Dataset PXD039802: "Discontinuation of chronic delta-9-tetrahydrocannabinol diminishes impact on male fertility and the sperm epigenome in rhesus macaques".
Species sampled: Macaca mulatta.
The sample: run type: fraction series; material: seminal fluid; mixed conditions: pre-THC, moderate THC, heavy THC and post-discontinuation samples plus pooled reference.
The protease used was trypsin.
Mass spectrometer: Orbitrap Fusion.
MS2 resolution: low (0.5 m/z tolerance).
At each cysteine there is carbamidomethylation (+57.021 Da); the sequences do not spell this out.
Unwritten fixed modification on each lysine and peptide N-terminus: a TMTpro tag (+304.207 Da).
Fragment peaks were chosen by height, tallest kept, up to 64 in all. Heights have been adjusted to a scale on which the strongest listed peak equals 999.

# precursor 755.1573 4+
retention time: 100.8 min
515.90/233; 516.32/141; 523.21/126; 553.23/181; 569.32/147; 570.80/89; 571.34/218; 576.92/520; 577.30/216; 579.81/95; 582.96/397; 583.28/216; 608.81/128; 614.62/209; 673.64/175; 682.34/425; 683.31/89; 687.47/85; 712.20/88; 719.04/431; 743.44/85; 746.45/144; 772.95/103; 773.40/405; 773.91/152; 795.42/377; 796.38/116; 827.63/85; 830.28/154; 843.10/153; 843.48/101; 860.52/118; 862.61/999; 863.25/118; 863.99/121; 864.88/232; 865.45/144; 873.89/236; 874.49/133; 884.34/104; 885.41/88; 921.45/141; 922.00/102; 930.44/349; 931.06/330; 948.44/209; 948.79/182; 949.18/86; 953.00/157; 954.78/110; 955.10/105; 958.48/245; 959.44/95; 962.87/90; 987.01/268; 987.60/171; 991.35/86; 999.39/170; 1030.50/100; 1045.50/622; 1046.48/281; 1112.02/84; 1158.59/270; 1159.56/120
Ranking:
1. TYWEDNKNSLISYLEQIHR [0.99]
PTMs: only the fixed ones | Elemental formula: C124[13C]14H211N31[15N]4O40 | Theoretical neutral mass: 3016.5904 Da | Error: +3.2 ppm | Intensity explained: 39% | Cleavages seen: 12 of 18 | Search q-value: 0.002
Ion assignments: 553.23 -> y4; 682.34 -> y5; 795.42 -> y6; 958.48 -> y7; 1045.50 -> y8; 1158.59 -> y9; 579.81 -> y9^2+; 953.00 -> y13^2+; 569.32 -> b2; 884.34 -> b4; 999.39 -> b5; 773.40 -> b7^2+; 873.89 -> b9^2+; 930.44 -> b10^2+; 987.01 -> b11^2+; 1030.50 -> b12^2+; 1112.02 -> b13^2+; 683.31 -> y5 13C; 796.38 -> y6 13C; 959.44 -> y7 13C; 1046.48 -> y8 13C; 1159.56 -> y9 13C